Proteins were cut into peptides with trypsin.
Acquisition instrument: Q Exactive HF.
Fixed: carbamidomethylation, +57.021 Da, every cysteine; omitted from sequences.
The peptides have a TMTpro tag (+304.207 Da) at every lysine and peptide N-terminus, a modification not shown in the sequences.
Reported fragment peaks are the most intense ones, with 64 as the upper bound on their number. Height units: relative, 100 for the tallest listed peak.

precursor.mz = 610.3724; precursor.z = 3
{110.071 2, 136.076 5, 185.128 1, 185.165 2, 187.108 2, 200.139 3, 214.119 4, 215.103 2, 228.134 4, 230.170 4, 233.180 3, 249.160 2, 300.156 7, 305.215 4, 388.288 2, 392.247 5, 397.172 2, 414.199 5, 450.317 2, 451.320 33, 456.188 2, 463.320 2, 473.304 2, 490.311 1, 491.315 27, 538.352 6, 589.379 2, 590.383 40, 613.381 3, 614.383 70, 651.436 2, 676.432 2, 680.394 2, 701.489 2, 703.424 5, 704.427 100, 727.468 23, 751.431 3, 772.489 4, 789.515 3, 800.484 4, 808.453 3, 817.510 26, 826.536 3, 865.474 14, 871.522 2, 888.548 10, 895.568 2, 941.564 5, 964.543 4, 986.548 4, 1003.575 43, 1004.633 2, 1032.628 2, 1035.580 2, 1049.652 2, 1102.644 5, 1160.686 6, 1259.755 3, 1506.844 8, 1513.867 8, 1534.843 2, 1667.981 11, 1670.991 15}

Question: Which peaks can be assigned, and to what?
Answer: 451.32: y1, 614.38: y2, 727.47: y3, 826.54: y4, 941.56: y5, 392.25: b1, 491.32: b2, 590.38: b3, 704.43: b4, 817.51: b5, 888.55: b6, 1003.58: b7, 1102.64: b8, 473.30: b2-18, 800.48: b5-17, 871.52: b6-17, 986.55: b7-17, 463.32: a2, 676.43: a4, 789.52: a5, 185.13: internal-LA, 187.11: internal-DV-28, 200.14: internal-NL-28, 214.12: internal-VN, 215.10: internal-DV, 228.13: internal-NL, 300.16: internal-LAD, 414.20: internal-NLAD, 136.08: Y immonium, 305.22: whole tag

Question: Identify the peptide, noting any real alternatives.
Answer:
#1 SVVNLADVIYK (firm)